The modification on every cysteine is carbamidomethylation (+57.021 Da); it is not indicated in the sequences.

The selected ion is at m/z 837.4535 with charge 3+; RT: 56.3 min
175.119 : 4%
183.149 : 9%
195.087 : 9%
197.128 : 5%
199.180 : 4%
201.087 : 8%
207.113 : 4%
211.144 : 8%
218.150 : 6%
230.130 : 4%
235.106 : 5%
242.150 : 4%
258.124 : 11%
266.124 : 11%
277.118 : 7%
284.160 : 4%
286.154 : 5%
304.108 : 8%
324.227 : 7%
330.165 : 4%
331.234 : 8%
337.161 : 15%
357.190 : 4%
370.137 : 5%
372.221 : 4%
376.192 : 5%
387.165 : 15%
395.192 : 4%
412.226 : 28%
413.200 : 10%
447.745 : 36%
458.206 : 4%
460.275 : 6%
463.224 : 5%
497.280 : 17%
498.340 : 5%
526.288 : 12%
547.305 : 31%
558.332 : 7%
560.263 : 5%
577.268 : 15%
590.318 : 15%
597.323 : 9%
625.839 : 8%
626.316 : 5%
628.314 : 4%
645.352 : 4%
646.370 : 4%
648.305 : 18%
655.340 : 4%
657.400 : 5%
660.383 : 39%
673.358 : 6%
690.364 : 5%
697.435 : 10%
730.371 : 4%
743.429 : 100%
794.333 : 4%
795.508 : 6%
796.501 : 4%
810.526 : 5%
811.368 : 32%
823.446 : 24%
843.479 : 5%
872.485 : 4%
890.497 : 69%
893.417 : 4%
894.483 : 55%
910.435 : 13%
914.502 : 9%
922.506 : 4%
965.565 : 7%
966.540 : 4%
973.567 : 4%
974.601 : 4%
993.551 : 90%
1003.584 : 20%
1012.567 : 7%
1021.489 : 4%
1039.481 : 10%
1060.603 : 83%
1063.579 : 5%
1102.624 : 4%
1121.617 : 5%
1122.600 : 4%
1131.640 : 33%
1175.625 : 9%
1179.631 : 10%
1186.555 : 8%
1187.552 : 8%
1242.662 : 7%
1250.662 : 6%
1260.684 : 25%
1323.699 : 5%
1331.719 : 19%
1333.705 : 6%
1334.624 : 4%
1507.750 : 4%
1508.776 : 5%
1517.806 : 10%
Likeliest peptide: not identified
Neutral mass: 2509.339 Da

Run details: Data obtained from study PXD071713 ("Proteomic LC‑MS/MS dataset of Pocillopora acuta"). This one is from Pocillopora acuta. Recorded for this sample: material: whole larvae (pool of 10); time: stage 4 settler. Digestion protease: trypsin. The measurements used Q Exactive HF as the mass spectrometer and HCD for fragmentation.